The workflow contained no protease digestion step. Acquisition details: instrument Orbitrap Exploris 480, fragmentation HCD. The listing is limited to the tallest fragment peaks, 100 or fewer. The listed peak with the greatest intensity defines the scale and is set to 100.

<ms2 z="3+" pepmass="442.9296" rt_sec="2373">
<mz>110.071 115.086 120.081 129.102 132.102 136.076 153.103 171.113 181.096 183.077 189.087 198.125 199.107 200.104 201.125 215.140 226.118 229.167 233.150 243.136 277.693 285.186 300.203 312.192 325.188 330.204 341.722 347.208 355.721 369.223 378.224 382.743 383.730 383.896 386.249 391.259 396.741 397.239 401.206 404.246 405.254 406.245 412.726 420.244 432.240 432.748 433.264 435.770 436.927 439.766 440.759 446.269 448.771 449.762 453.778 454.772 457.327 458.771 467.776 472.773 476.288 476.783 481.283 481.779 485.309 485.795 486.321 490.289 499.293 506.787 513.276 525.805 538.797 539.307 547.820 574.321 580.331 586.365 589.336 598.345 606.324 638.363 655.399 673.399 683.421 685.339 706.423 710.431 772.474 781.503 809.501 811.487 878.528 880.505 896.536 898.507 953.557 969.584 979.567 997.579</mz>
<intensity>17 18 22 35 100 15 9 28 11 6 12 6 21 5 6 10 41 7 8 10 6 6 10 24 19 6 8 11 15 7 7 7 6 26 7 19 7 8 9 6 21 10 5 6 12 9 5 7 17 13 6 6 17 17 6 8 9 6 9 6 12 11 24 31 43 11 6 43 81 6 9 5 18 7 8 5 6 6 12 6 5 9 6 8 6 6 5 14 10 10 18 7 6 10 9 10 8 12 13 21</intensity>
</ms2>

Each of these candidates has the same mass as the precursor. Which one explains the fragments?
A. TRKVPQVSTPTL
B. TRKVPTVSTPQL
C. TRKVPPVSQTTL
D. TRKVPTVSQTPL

A, that is, TRKVPQVSTPTL. Ion matches (b and y): 14 for A, 5 for B, 6 for C and 7 for D.

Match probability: 99%
Peak identities: 132.102 y1 | 215.140 y2-18 | 233.150 y2 | 312.192 y3-18 | 325.188 int VPQ | 330.204 y3 | 347.208 b6-17^2 | 355.721 b6^2 | 369.223 b3-17 | 386.249 b3 | 396.741 b7-17^2 | 405.254 b7^2 | 436.927 prec-18^3 | 439.766 b8-18^2 | 448.771 b8^2 | 490.289 b9-18^2 | 499.293 b9^2 | 539.307 b10-17^2 | 547.820 b10^2 | 589.336 b11-18^2 | 598.345 b11^2 | 710.431 b6 | 781.503 a7 | 809.501 b7 | 878.528 b8-18 | 896.536 b8 | 969.584 a9 | 979.567 b9-18 | 997.579 b9